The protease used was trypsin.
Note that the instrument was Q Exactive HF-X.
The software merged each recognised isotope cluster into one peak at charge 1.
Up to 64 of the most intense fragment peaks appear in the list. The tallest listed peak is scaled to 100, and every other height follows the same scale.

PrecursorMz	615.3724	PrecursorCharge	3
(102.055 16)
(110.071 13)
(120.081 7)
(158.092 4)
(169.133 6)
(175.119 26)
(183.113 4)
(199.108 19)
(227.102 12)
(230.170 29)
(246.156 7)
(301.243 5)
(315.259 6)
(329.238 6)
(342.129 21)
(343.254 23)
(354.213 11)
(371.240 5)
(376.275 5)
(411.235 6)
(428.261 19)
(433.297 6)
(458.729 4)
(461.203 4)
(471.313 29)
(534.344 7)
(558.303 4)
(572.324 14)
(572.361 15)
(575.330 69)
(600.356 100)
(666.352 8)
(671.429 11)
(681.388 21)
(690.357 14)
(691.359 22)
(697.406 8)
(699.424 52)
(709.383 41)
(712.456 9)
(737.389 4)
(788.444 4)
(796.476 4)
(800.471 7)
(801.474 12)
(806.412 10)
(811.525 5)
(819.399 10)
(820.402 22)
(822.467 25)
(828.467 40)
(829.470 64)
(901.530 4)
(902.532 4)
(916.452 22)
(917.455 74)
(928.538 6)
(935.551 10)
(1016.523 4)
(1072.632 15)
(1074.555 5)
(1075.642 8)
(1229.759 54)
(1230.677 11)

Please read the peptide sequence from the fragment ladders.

In neutral form, the 3+ precursor at m/z 615.3724 has a mass of 1843.095 Da.

For the y series, read from the C-terminus and start from water plus a proton (19.018):
y1 376.275: +357.257 = K(+229.16)
y2 433.297: +57.022 = G
y3 534.344: +101.047 = T
y4 697.406: +163.062 = Y
y5 796.476: +99.070 = V
The gap from the last y ion to the whole peptide (MH+) is 1047.63, which corresponds to an unread stretch

b series (read from the N-terminus; start 1.007, a proton):
b1 343.254: +342.247 = L/I with the terminal +229.16
b3 572.324: +229.070 = a gap (could be D + N, in either order)
b4 709.383: +137.059 = H
b5 822.467: +113.084 = L/I
b6 935.551: +113.084 = L/I

Between the cleavages of b 935.551 and y 796.476, by the precursor mass: 113.08 = L/I

Partial sequence: (+229.16)-L[gap 229.070]HLLLVYTGK(+229.16). Mass does not tell L from I, so L stands for either.

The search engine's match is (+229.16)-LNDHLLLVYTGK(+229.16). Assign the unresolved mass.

The gap of 229.070 is ND, calculated 229.070.
The peptide's calculated mass is 1843.097 Da.

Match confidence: 99%
Peak labels: 376.28 -> y1; 433.30 -> y2; 534.34 -> y3; 697.41 -> y4; 796.48 -> y5; 343.25 -> b1; 572.32 -> b3; 709.38 -> b4; 822.47 -> b5; 935.55 -> b6; 315.26 -> a1; 681.39 -> a4; 110.07 -> H immonium; 230.17 -> intact tag